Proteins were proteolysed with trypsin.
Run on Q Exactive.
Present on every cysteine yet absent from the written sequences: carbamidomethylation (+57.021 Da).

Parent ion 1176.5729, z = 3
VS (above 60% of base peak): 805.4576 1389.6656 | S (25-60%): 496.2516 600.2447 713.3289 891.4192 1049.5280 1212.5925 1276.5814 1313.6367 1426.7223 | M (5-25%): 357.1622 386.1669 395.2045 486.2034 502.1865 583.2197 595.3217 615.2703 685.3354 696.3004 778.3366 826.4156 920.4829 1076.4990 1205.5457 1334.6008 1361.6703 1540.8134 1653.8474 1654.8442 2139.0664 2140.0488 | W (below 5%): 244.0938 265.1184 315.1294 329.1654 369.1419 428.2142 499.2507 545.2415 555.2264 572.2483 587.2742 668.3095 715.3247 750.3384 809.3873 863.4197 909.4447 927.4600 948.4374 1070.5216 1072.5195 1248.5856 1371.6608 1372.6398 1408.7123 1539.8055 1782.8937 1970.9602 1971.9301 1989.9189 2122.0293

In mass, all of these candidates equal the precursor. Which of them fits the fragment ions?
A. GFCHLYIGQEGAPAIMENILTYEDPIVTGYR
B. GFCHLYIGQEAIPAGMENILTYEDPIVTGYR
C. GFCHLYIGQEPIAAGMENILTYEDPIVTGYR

Candidate B, GFCHLYIGQEAIPAGMENILTYEDPIVTGYR.

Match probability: 99%
Peak annotations:
EN internal 244.0938
TY internal 265.1184
GQE internal 315.1294
PAGM internal 357.1622
GQEA internal 386.1669
y3 395.2045
IGQE internal 428.2142
PAGME internal 486.2034
y4 496.2516
b4 502.1865
a5 587.2742
y5 595.3217
PAGMEN internal 600.2447
b5 615.2703
a6 750.3384
b6 778.3366
y7 805.4576
a7 863.4197
b7 891.4192
y8 920.4829
b8 948.4374
y9 1049.5280
b9 1076.4990
b10 1205.5457
y10 1212.5925
a11 1248.5856
b11 1276.5814
y11 1313.6367
a12 1361.6703
b12-H2O 1371.6608
b12-NH3 1372.6398
b12 1389.6656
y12-H2O 1408.7123
y12 1426.7223
y13 1539.8055
y13 isotope 1540.8134
y14 1653.8474
y14 isotope 1654.8442
y15 1782.8937
y17 1970.9602
y19-NH3 2122.0293